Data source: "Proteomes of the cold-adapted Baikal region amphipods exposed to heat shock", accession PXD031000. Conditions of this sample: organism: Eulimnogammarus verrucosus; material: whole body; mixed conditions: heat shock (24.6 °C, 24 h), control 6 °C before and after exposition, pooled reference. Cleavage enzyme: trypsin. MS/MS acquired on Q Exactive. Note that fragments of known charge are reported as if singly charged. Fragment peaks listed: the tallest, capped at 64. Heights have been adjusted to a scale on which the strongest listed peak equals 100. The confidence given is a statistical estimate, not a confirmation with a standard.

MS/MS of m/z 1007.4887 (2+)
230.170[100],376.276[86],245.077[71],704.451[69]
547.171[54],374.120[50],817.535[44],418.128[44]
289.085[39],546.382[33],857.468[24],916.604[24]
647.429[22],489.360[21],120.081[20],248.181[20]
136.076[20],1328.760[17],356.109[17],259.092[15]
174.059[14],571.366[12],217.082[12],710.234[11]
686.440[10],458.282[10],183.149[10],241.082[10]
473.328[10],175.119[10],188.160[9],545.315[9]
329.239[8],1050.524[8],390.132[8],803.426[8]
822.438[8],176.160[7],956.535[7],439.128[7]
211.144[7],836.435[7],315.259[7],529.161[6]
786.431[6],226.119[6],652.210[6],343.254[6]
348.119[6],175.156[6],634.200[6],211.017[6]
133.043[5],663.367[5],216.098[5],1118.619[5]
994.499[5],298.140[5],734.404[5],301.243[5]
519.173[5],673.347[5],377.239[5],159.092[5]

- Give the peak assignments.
  376.276 = y1+ | 489.360 = y2+ | 546.382 = y3+ | 647.429 = y4+ | 704.451 = y5+ | 817.535 = y6+ | 916.604 = y7+ | 734.404 = y11++ | 174.059 = b1+ | 289.085 = b2+ | 418.128 = b3+ | 547.171 = b4+ | 710.234 = b5+ | 686.440 = y5-H2O+ | 529.161 = b4-H2O+ | 390.132 = a3+ | 519.173 = a4+ | 216.098 = int(GTG) | 217.082 = int(DE-CO) | 241.082 = int(EE-H2O) | 245.077 = int(DE) | 259.092 = int(EE) | 356.109 = int(DEE-H2O) | 374.120 = int(DEE) | 439.128 = int(YDC(+57.02)) | 133.043 = imm C(cam) | 136.076 = imm Y | 230.170 = tag ion

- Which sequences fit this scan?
  (+42.01)-MDEEYDC(+57.02)IVLGTGLK(+229.16)
Chance of being right: 0.99

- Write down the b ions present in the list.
  b1, b2, b3, b4 and b5.

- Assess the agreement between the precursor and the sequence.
  From the calculated m/z, 1007.4892, an error of -0.5 ppm follows.

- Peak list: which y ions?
  y1, y2, y3, y4, y5, y6, y7 and y11.

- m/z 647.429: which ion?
  The ion y4+ gives the peak at m/z 647.429; it corresponds to the last 4 residues (TGLK), charge 1+.